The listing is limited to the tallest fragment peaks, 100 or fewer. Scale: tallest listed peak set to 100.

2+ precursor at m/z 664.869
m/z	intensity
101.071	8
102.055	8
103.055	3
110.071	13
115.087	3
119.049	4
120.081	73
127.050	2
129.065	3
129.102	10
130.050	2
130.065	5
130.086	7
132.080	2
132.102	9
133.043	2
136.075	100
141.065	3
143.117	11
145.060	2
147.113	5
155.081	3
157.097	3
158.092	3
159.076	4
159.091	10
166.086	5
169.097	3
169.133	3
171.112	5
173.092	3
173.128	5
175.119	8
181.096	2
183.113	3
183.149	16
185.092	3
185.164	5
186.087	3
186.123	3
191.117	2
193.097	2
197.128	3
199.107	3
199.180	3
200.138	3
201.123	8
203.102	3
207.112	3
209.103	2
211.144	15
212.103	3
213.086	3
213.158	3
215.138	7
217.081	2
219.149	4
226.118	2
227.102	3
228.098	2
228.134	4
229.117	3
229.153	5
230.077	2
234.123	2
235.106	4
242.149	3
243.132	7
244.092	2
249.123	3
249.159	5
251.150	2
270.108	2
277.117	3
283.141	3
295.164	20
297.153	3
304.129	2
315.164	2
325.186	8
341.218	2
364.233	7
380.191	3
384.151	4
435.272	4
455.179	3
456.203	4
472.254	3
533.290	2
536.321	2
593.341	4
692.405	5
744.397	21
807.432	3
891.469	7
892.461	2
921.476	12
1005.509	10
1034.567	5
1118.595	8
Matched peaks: y1 +R (175.119), y7 (744.397), y8 +F (891.469), y9 +N (1005.509), y10 +L (1118.595), b2 +LP (211.144), y1-NH3 (158.092), a2 (183.149), PLN internal (325.186), PLNF internal (472.254), immonium F (120.081)
Assignment: LPLNFPNSTGLR
Probability: 0.90
Also possible: n/a
Monoisotopic mass: 1327.7248 Da
Matched intensity: 27%
Cleavages seen: 5 of 11
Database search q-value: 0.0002
Protein match: Trans-1,2-dihydrobenzene-1,2-diol dehydrogenase (dhdh.1, Q7T379)
Neutral mass: 1327.723 Da

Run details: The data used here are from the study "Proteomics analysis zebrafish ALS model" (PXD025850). Species of origin: Danio rerio. Conditions of this sample: material: whole larvae; time: 6 days post fertilization. The sample was digested using trypsin. The measurements were made on Q Exactive.